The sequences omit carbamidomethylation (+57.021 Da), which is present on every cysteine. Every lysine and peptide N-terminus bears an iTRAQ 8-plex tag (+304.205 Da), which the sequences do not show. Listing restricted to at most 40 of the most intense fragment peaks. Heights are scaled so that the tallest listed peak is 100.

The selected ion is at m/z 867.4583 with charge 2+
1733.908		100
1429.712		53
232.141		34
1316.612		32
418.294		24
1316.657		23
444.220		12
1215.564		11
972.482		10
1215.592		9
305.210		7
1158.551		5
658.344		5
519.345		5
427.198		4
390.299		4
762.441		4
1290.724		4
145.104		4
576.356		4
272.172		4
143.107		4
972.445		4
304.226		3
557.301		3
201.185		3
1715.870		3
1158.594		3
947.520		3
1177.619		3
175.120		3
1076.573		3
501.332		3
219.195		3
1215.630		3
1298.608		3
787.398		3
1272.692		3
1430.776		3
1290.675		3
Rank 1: ITGWGQETLPDGR
Probability: 0.99
Runners-up: none found
PTMs: only the fixed ones | Monoisotopic mass: 1732.9051 Da | Precursor mass error: -1.8 ppm | Explained intensity: 70% | Bonds covered: 10 of 12 | Source protein: SMB domain-containing protein (TINAGL1, A0ABI7Y8I6) | Protein positions: 517-529 | Taxon: Felis catus
Identified fragments:
1733.908		100 "parent"
1429.712		53 "none"
232.141		34 "y2"
1316.612		32 "y12"
418.294		24 "b1"
1316.657		23 "none"
444.220		12 "y4"
1215.564		11 "y11"
972.482		10 "y9"
1215.592		9 "none"
305.210		7 "tag ion"
1158.551		5 "y10"
658.344		5 "y6"
519.345		5 "b2"
427.198		4 "y4-NH3"
390.299		4 "a1"
762.441		4 "b4"
1290.724		4 "b9"
145.104		4 "none"
576.356		4 "b3"
272.172		4 "none"
143.107		4 "none"
972.445		4 "none"
304.226		3 "none"
557.301		3 "y5"
201.185		3 "none"
1715.870		3 "none"
1158.594		3 "none"
947.520		3 "b6"
1177.619		3 "b8"
175.120		3 "y1"
1076.573		3 "b7"
501.332		3 "b2-H2O"
219.195		3 "none"
1215.630		3 "none"
1298.608		3 "y12-H2O"
787.398		3 "y7"
1272.692		3 "b9-H2O"
1430.776		3 "none"
1290.675		3 "none"

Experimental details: Source species: Felis catus. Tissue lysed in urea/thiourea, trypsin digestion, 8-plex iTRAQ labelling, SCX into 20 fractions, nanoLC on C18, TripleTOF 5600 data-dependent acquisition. Experimental condition: time: 7 days post-infection. Enzyme: trypsin. Instrument of acquisition: TripleTOF 5600.